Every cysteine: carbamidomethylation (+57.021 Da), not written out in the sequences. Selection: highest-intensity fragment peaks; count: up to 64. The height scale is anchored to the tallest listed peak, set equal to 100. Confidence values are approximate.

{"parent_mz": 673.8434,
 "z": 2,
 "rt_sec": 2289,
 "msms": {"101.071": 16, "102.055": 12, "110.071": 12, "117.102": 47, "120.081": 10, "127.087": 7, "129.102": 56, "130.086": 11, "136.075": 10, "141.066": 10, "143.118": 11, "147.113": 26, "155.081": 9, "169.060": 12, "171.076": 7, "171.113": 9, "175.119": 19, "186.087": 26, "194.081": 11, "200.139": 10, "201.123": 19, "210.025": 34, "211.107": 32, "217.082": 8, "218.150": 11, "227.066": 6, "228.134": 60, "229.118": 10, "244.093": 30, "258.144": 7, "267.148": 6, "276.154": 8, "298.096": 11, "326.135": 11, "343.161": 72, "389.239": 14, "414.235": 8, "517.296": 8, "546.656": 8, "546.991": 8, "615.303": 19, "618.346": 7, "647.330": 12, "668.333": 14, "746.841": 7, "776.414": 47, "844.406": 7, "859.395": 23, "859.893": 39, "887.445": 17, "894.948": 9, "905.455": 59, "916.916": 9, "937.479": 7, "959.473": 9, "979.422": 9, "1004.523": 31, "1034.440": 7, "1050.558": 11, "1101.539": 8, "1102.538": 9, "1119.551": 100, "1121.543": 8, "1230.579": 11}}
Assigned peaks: 101.071 is Imm-Q; 102.055 is Imm-E; 129.102 is y1-H2O; 130.086 is y1-NH3; 147.113 is y1; 200.139 is a2; 201.123 is int. VE-CO; 211.107 is b2-NH3; 228.134 is b2; 229.118 is int. VE; 244.093 is int. QD; 258.144 is y2-H2O; 276.154 is y2; 326.135 is b3-NH3; 343.161 is b3; 389.239 is y3; 517.296 is y4; 615.303 is y11-H2O^2+; 618.346 is y5; 776.414 is y7; 887.445 is y8-H2O; 905.455 is y8; 1004.523 is y9; 1101.539 is y10-H2O; 1102.538 is y10-H2O 13C; 1119.551 is y10; 1230.579 is y11-NH3
Peptide call: VQDVETGTQLEK
Est. probability: 99%
Could also be: -
Modified residues: none
Chemical formula: C56H95N15O23
Calculated mass: 1345.6725 Da
Error: -0.2 ppm
Explained intensity: 60%
Protein match: Staphylococcal nuclease domain-containing protein 1 (SND1, Q7KZF4)
Protein positions: 698-709
Protein's organism: Homo sapiens
Neutral mass: 1345.672 Da
Order not fixed by the main ion series: V1-Q2, T6-G7

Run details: organism=Homo sapiens. Sample conditions: material: lung tissue; clinical group: adjacent non-malignant lung tissue; method: nanoLC-MS/MS, Q Exactive Plus, data-dependent, label-free. Fragmentation: HCD.